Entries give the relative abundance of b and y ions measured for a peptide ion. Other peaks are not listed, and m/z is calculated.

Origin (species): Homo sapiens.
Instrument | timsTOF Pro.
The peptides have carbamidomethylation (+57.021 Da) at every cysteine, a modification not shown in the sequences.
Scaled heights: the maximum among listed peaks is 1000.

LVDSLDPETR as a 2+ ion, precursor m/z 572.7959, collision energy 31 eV
415.219,360[b4] 502.262,1000[y4] 528.303,764[b5] 617.289,925[y5] 730.373,391[y6]
817.405,888[y7] 932.432,404[y8] 1031.500,242[y9]

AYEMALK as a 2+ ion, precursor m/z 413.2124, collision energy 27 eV
260.197,412[y2] 364.150,597[b3] 462.274,474[y4] 495.191,1000[b4] 591.317,496[y5]
754.380,338[y6]

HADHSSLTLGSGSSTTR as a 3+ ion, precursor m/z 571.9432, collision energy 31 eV
274.614,556[b5++] 276.167,379[y2] 318.130,366[b6++] 324.130,405[b3] 425.196,527[b8++]
461.189,254[b4] 464.246,315[y4] 510.249,418[b10++] 548.221,273[b5] 551.278,206[y5]
608.300,460[y6] 635.253,399[b6] 695.332,241[y7] 748.337,145[b7] 752.353,1000[y8]
753.363,235[y15++] 849.385,180[b8] 865.437,322[y9] 966.485,363[y10] 1079.569,296[y11]
1166.601,241[y12]

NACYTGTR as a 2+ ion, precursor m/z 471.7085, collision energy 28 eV
333.188,820[y3] 434.236,533[y4] 597.299,1000[y5] 757.330,946[y6] 828.367,180[y7]

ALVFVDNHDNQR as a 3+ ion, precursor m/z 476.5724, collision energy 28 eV
335.157,516[y5++] 417.220,522[y3] 449.692,677[y7++] 499.226,1000[y8++] 532.247,491[y4]
572.760,994[y9++] 622.294,522[y10++] 627.299,447[b11++] 669.306,621[y5] 783.349,509[y6]
898.376,609[y7] 997.445,553[y8]

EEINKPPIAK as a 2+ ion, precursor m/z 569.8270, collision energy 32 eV
331.234,432[y3] 372.177,536[b3] 428.287,456[y4] 525.340,784[y5] 653.434,576[y6]
767.477,1000[y7] 808.420,744[b7] 880.561,664[y8] 921.504,520[b8]

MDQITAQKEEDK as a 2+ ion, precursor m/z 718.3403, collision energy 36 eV
375.133,808[b3] 391.182,539[y3] 520.225,715[y4] 648.320,508[y5] 776.378,231[y6]
847.416,685[y7] 916.456,685[b8] 948.463,623[y8] 1045.498,508[b9] 1061.547,454[y9]
1289.568,1000[b11] 1304.633,377[y11]

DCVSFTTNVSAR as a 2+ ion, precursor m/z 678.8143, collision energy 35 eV
276.065,904[b2] 375.133,947[b3] 546.299,500[y5] 748.395,745[y7] 895.463,862[y8]
982.495,1000[y9] 1081.564,575[y10]

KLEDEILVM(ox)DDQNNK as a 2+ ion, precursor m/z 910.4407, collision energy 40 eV
242.186,1000[b2] 371.229,338[b3] 486.256,682[b4] 503.257,452[y4] 728.383,796[b6]
841.467,255[b7] 880.346,510[y7] 940.535,656[b8] 979.415,401[y8] 1087.570,395[b9]
1202.597,458[b10] 1317.624,127[b11] 1334.626,299[y11] 1449.653,274[y12]

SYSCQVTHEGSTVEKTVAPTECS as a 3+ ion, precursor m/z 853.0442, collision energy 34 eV
266.081,416[y2] 395.123,492[y3] 575.235,411[b10++] 593.224,1000[y5] 626.224,447[b5]
664.261,452[y6] 669.275,645[b12++] 725.292,167[b6] 826.340,355[b7] 864.377,538[y8]
897.902,584[b16++] 947.436,421[b17++] 982.955,609[b18++] 992.472,437[y9] 1031.481,553[b19++]
1082.005,487[b20++] 1092.442,559[b9] 1110.499,726[y20++] 1121.514,249[y10] 1146.526,457[b21++]
1154.015,482[y21++] 1220.583,259[y11] 1337.543,269[b12] 1408.662,345[y13] 1436.611,376[b13]

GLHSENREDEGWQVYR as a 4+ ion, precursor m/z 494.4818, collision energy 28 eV
308.172,323[b3] 338.182,1000[y2] 437.251,559[y3] 519.734,487[b9++] 565.309,333[y4]
584.255,754[b10++] 612.766,518[b11++] 669.315,672[y10++] 751.389,364[y5] 769.835,610[b13++]

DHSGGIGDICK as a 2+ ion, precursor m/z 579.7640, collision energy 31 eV
253.093,355[b2] 307.143,378[y2] 340.125,1000[b3] 420.228,564[y3] 454.168,465[b5]
567.252,518[b6] 592.276,593[y5] 624.274,215[b7] 705.360,582[y6] 739.301,529[b8]
762.381,378[y7] 819.403,576[y8] 852.385,500[b9] 906.435,791[y9]

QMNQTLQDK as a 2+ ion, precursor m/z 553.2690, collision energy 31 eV
260.106,677[b2] 262.140,754[y2] 503.282,815[y4] 604.330,431[y5] 732.389,646[y6]
846.432,646[y7] 977.472,1000[y8]